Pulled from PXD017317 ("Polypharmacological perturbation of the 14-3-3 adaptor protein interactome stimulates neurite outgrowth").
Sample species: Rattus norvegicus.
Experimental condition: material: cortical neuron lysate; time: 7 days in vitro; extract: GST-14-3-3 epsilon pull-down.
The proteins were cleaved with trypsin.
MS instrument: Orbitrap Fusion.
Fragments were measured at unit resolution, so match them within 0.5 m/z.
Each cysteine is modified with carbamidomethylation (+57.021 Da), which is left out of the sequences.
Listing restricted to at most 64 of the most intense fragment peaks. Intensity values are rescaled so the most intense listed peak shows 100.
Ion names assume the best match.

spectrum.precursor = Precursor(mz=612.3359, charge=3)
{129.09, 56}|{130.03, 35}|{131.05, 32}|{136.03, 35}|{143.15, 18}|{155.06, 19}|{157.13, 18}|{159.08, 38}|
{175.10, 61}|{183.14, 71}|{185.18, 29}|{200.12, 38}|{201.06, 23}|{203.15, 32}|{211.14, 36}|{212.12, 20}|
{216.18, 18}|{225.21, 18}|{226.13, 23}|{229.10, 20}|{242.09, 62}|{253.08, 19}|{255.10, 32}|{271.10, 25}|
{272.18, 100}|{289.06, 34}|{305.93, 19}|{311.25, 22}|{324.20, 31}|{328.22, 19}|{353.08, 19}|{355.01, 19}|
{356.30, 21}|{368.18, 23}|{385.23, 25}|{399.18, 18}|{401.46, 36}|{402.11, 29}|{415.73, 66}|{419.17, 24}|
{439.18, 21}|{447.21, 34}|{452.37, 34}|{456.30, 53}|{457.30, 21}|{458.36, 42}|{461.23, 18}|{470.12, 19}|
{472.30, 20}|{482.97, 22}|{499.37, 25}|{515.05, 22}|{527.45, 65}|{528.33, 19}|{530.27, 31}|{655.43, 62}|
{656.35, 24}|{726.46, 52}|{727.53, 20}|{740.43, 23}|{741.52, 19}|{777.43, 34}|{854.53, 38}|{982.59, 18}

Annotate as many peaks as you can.
m/z 175.10: y1
m/z 272.18: y2
m/z 385.23: y3
m/z 456.30: y4
m/z 527.45: y5
m/z 655.43: y6
m/z 328.22: y6(2+)
m/z 726.46: y7
m/z 854.53: y8
m/z 982.59: y9
m/z 242.09: b2
m/z 402.11: b3
m/z 530.27: b4
m/z 740.43: b6
m/z 157.13: y1-H2O
m/z 225.21: b2-NH3
m/z 457.30: y4 M+1
m/z 528.33: y5 M+1
m/z 656.35: y6 M+1
m/z 727.53: y7 M+1

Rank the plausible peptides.
LQCQPLLQQAQAAIPR
Match confidence: confident, 99%

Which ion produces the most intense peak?
The signal at m/z 272.18 corresponds to y2, namely the last 2 residues (PR), charge 1+.

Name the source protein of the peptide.
Signal-induced proliferation-associated 1-like protein 2 (Sipa1l2, Q5JCS6), residues 1091 to 1106.

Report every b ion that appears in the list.
b2, b3, b4 and b6.